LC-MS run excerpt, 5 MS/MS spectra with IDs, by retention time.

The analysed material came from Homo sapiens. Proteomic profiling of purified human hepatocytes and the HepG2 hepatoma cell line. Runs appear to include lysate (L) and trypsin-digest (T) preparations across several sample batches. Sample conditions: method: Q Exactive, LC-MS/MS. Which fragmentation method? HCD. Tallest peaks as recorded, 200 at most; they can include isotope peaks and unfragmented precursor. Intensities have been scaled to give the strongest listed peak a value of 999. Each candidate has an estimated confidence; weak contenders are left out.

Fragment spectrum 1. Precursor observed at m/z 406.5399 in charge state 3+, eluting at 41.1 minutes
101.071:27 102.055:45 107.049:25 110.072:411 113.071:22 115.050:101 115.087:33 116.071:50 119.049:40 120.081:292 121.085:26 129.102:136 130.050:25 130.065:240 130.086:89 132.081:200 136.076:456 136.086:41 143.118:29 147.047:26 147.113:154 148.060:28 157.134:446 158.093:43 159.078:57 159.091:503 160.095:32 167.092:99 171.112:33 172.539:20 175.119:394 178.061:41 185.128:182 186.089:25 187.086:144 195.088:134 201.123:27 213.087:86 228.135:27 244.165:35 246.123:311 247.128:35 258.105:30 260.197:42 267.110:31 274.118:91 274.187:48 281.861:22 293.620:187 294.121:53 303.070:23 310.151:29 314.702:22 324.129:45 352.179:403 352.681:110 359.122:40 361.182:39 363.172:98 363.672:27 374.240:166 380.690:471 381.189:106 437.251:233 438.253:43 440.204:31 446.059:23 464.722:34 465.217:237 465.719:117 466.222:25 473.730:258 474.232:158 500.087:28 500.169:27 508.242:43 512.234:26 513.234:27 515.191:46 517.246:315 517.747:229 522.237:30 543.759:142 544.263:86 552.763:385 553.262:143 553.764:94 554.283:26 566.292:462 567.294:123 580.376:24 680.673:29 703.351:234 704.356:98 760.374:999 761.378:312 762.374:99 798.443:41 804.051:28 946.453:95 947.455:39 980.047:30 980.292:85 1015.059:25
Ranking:
  LASWGHEYVR - near certain
Matched intensity: 74%; Observed mass: 1216.598 Da; Order taken from the database: none
Peak identities: imm E 102.055, imm H 110.072, imm Y 136.076, a2 157.134, y1-NH3 158.093, internal-AS 159.078, imm W 159.091, imm W iso1 160.095, internal-GH-CO 167.092, y1 175.119, b2 185.128, internal-GH 195.088, a3 244.165, internal-SW-CO 246.123, internal-SW-CO iso1 247.128, internal-HE 267.110, internal-SW 274.118, y2 274.187, internal-GHE 324.129, y5^2 352.179, y5^2 iso1 352.681, y6^2 380.690, y6^2 iso1 381.189, y3 437.251, y3 iso1 438.253, y7-H2O^2 464.722, y7-NH3^2 465.217, y7-NH3^2 iso1 465.719, y7-NH3^2 iso2 466.222, y7^2 473.730, y7^2 iso1 474.232, y8-H2O^2 508.242, y8^2 517.246, y8^2 iso1 517.747, y9-H2O^2 543.759, y9-H2O^2 iso1 544.263, y9^2 552.763, y9^2 iso1 553.262, y9^2 iso2 553.764, y4 566.292, y4 iso1 567.294, y5 703.351, y5 iso1 704.356, y6 760.374, y6 iso1 761.378, y7 946.453, y7 iso1 947.455

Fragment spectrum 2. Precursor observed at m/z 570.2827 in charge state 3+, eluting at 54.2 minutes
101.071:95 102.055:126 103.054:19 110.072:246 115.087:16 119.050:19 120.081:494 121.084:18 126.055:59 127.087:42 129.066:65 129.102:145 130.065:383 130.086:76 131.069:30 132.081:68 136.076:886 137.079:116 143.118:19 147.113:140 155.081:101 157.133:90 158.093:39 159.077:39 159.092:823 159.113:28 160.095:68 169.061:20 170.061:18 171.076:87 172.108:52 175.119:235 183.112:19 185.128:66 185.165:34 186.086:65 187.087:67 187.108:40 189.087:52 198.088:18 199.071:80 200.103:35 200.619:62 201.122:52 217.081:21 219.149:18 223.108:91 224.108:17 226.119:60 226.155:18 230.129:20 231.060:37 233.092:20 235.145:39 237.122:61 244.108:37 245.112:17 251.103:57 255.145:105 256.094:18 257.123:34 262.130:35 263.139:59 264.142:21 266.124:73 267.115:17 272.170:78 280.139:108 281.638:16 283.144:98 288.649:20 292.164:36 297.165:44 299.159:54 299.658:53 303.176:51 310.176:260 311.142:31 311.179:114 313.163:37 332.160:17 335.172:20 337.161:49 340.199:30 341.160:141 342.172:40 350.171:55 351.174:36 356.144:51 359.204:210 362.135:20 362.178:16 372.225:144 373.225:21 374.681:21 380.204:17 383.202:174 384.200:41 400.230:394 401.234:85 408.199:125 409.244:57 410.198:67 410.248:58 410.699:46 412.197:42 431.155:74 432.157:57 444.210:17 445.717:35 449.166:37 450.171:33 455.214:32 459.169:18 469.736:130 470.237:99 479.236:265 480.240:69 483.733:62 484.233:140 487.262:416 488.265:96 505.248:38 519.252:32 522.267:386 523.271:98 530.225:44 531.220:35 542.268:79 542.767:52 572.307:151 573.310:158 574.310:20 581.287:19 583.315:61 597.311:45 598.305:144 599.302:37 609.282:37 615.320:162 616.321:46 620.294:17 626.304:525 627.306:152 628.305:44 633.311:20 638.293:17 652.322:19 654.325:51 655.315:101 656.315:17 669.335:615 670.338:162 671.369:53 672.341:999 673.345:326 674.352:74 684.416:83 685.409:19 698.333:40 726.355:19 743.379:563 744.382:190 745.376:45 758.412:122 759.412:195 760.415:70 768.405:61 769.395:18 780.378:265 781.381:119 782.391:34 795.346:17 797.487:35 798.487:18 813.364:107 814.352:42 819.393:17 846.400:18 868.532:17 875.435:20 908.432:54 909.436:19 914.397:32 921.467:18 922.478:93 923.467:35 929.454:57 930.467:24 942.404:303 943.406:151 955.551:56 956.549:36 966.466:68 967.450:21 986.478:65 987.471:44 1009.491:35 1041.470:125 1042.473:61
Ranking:
  AAHQAFPGWAGQSPGAR - near certain
Matched intensity: 48%; Observed mass: 1707.826 Da; Order taken from the database: A2-H3, G15-A16
Peak identities: imm Q 101.071, imm H 110.072, a2 115.087, imm F 120.081, imm F iso1 121.084, internal-PG-CO 127.087, internal-AG 129.066, internal-PG 155.081, y1-NH3 158.093, imm W 159.092, imm W iso1 160.095, internal-QA-CO 172.108, y1 175.119, internal-GQ 186.086, internal-QA 200.103, y4^2 200.619, internal-PGA 226.119, internal-GW 244.108, internal-AGQ 257.123, b3-H2O 262.130, internal-HQ 266.124, b3 280.139, y6-H2O^2 299.159, y3 303.176, internal-AHQ 337.161, internal-PGW 341.160, b7^2 362.178, a4 380.204, y4-NH3 383.202, y4 400.230, y4 iso1 401.234, b4 408.199, internal-PGWA 412.197, b5 479.236, b5 iso1 480.240, b9^2 483.733, internal-HQAF 484.233, y5 487.262, y5 iso1 488.265, b10^2 519.252, y11^2 542.268, y11^2 iso1 542.767, y6-H2O 597.311, a6 598.305, b6-NH3 609.282, y6 615.320, y6 iso1 616.321, b6 626.304, b6 iso1 627.306, b6 iso2 628.305, y7-H2O 654.325, y7 672.341, y7 iso1 673.345, y7 iso2 674.352, y8-NH3 726.355, y8 743.379, y8 iso1 744.382, b8 780.378, b8 iso1 781.381, b8 iso2 782.391, y16^2 819.393, y9 929.454, b9 966.466, y10 986.478

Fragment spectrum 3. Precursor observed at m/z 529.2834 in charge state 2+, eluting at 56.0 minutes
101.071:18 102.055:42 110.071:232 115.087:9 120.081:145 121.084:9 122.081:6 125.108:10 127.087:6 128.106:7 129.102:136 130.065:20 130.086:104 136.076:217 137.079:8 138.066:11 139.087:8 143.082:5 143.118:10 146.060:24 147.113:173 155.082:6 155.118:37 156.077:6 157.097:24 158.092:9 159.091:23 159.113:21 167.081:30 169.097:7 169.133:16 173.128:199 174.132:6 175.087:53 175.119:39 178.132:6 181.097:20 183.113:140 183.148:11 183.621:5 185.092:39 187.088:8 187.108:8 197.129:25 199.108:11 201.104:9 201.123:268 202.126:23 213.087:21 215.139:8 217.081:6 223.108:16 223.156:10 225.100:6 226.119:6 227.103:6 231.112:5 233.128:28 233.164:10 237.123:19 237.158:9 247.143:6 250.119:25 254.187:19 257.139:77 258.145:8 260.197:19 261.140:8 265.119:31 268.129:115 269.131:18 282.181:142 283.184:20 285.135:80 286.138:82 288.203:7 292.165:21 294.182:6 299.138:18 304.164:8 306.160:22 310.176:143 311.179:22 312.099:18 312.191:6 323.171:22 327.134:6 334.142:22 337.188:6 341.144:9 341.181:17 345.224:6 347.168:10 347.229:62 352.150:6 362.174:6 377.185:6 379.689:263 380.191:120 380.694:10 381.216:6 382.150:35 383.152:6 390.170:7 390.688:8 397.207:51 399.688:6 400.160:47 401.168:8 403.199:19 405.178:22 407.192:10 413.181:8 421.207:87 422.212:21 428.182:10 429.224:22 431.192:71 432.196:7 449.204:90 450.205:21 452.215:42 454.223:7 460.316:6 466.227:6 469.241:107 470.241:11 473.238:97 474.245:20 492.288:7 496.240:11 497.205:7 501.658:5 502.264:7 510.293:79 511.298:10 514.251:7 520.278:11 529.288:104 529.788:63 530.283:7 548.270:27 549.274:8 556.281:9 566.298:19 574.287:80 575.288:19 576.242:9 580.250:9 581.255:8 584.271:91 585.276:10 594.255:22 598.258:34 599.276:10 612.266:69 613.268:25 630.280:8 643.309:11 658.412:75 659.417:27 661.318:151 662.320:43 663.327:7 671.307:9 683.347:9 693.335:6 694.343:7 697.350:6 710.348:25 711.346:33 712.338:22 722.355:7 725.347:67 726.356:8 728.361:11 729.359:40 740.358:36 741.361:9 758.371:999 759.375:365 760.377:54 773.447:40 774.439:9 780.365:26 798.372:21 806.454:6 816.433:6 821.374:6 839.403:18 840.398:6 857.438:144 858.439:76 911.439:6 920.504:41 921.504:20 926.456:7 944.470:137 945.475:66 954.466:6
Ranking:
  LSVPSTYYK - near certain
Matched intensity: 62%; Observed mass: 1056.552 Da; Order taken from the database: none
Peak identities: y1-H2O 129.102, y1-NH3 130.086, imm Y 136.076, imm Y iso1 137.079, y1 147.113, internal-PS-CO 157.097, internal-SV-CO 159.113, internal-PS-H2O 167.081, internal-SV-H2O 169.097, internal-VP-CO 169.133, a2 173.128, a2 iso1 174.132, b2-H2O 183.113, internal-PS 185.092, internal-SV 187.108, internal-VP 197.129, b2 201.123, b2 iso1 202.126, internal-TY-CO 237.123, internal-TY 265.119, internal-PST-H2O 268.129, internal-PST-H2O iso1 269.131, b3-H2O 282.181, b3-H2O iso1 283.184, internal-PST 286.138, y2-H2O 292.165, internal-YY-CO 299.138, y2 310.176, y2 iso1 311.179, internal-YY 327.134, internal-STY-H2O 334.142, internal-STY 352.150, y6^2 379.689, y6^2 iso1 380.191, y6^2 iso2 380.694, internal-TYY 428.182, y7^2 429.224, internal-PSTY 449.204, internal-PSTY iso1 450.205, y3 473.238, y3 iso1 474.245, precursor-H2O^2 520.278, y4-H2O 556.281, y4 574.287, y4 iso1 575.288, internal-PSTYY 612.266, internal-PSTYY iso1 613.268, y5-H2O 643.309, y5 661.318, y5 iso1 662.320, y5 iso2 663.327, y6-H2O 740.358, y6-H2O iso1 741.361, y6 758.371, y6 iso1 759.375, y6 iso2 760.377, y7 857.438, y7 iso1 858.439, y8-H2O 926.456, y8 944.470, y8 iso1 945.475

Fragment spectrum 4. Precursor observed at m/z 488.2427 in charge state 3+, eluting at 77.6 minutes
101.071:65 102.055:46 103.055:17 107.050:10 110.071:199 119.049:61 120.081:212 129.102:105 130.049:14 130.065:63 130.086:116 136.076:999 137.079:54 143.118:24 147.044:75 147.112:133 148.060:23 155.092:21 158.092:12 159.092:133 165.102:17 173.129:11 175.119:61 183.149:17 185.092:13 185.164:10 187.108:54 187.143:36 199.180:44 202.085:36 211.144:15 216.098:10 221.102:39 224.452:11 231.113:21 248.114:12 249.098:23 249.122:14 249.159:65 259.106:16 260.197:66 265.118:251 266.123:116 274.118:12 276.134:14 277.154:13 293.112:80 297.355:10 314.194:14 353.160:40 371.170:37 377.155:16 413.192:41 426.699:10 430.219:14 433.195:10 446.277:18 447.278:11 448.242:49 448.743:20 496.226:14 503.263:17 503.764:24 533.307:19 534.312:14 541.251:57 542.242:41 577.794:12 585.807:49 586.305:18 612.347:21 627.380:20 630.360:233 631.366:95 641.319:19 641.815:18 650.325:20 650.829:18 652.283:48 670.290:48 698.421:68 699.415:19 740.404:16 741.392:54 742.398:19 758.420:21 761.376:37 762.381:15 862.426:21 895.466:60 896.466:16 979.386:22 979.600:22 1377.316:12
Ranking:
  YEFQHQPSWLK - near certain
Matched intensity: 72%; Observed mass: 1461.706 Da; Order taken from the database: F3-Q4
Peak identities: imm Q 101.071, imm E 102.055, imm H 110.071, imm F 120.081, y1-H2O 129.102, y1-NH3 130.086, imm Y 136.076, imm Y iso1 137.079, y1 147.112, imm W 159.092, internal-PS 185.092, y2 260.197, a2 265.118, internal-QH 266.123, internal-SW 274.118, internal-FQ 276.134, b2 293.112, internal-PSW-H2O 353.160, internal-PSW 371.170, internal-FQH 413.192, y3 446.277, y3 iso1 447.278, y7^2 448.242, y7^2 iso1 448.743, y8-H2O^2 503.263, y8-NH3^2 503.764, y4 533.307, internal-FQHQ 541.251, y9^2 585.807, y9^2 iso1 586.305, y5-H2O 612.347, y5 630.360, y5 iso1 631.366, y10-H2O^2 641.319, y10-H2O^2 iso1 641.815, y10^2 650.325, y10^2 iso1 650.829, y6-H2O 740.404, y6-NH3 741.392, y6-NH3 iso1 742.398, y6 758.420

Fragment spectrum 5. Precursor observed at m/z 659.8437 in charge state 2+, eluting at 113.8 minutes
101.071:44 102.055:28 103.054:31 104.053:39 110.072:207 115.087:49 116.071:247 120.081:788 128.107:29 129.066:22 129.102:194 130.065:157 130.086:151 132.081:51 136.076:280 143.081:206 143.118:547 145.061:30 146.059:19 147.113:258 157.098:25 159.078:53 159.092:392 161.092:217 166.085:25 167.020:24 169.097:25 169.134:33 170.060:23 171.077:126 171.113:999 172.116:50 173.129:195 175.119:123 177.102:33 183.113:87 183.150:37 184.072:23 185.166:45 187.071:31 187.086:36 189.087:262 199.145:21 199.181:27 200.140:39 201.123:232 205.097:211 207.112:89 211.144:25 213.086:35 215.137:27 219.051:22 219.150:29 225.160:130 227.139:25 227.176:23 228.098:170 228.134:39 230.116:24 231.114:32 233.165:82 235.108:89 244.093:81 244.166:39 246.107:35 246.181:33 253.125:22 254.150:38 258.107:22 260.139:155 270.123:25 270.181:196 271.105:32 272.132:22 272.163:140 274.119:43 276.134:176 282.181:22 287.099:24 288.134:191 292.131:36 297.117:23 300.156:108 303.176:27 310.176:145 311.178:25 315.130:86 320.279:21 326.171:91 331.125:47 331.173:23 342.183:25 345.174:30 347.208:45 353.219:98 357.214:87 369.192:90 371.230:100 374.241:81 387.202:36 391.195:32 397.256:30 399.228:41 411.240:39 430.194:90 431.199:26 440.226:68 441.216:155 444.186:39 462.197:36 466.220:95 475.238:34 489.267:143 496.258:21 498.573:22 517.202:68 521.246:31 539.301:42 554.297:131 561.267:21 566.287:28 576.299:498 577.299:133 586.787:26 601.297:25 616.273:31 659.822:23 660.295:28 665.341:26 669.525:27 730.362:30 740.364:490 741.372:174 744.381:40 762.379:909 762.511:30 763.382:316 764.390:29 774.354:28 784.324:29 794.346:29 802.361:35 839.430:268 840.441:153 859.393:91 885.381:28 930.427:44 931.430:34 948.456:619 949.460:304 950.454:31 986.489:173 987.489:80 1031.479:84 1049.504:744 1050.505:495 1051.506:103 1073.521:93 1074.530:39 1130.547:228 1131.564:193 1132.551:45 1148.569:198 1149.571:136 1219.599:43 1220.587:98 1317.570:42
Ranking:
  VAVTWWSDQVK - near certain
Matched intensity: 52%; Observed mass: 1317.673 Da; Order taken from the database: none
Peak identities: imm Q 101.071, y1-H2O 129.102, y1-NH3 130.086, a2 143.118, y1 147.113, imm W 159.092, b2 171.113, b2 iso1 172.116, internal-VT-CO 173.129, internal-VT-H2O 183.113, internal-QV-CO 200.140, internal-VT 201.123, internal-QV 228.134, internal-DQ 244.093, y2 246.181, internal-AVT-H2O 254.150, internal-TW-CO 260.139, internal-TW-H2O 270.123, b3 270.181, internal-AVT 272.163, internal-WS 274.119, internal-TW 288.134, internal-SDQ 331.125, b4-H2O 353.219, y3-NH3 357.214, internal-VTW-H2O 369.192, b4 371.230, y3 374.241, internal-VTW 387.202, internal-SDQV 430.194, internal-SDQV iso1 431.199, y7-NH3^2 466.220, y4 489.267, internal-WSDQ 517.202, b5-H2O 539.301, y5 576.299, y5 iso1 577.299, y10-H2O^2 601.297, y6 762.379, y6 iso1 763.382, y6 iso2 764.390, y7 948.456, y7 iso1 949.460, y8 1049.504, y8 iso1 1050.505, y8 iso2 1051.506, y9 1148.569, y9 iso1 1149.571, y10 1219.599